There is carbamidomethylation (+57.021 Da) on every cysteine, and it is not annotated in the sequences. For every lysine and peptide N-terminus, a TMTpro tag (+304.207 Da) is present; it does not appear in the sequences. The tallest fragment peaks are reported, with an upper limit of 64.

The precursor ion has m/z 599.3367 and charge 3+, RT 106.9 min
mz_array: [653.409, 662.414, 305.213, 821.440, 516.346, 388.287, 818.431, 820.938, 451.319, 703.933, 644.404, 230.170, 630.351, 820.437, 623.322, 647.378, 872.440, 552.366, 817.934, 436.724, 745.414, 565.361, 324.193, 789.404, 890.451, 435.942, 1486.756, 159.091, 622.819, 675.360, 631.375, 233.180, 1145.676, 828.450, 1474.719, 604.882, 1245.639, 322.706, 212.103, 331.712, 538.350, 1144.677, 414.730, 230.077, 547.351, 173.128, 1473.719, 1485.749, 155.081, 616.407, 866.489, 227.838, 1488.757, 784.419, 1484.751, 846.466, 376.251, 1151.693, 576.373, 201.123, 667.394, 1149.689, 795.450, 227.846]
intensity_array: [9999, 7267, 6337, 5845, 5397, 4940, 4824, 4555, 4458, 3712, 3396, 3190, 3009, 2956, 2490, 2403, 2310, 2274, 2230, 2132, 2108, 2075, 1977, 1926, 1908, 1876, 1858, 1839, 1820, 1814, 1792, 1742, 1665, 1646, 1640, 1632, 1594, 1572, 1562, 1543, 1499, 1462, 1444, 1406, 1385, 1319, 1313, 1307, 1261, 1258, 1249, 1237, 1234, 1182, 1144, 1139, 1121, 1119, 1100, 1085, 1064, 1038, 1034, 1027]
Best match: ARDPWAQDTK
Posterior probability: 0.90
Alternative assignments: none found
Modifications: only the fixed ones
Mass error: +0.5 ppm
Cleavages seen: 7 of 9
Order taken from the database: R2-D3, P4-W5
Marked peaks: imm W at 159.091, tag ion at 305.213, b3++ at 324.193, b1 at 376.251, y1 at 451.319, y2 at 552.366, b8++ at 622.819, b8++ 13C at 623.322, b3-NH3 at 630.351, b3 at 647.378, y3 at 667.394, y4 at 795.450, y5 at 866.489

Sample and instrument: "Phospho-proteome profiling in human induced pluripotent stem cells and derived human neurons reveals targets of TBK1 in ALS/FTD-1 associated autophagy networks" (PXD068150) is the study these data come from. Organism: Homo sapiens. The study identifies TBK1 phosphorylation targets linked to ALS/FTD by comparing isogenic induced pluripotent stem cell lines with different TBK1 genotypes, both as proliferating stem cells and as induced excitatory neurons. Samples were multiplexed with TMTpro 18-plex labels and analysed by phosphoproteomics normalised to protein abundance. Sample details: method: TMTpro 18-plex, Orbitrap HCD MS2. The digestion used trypsin. Fragmented by HCD.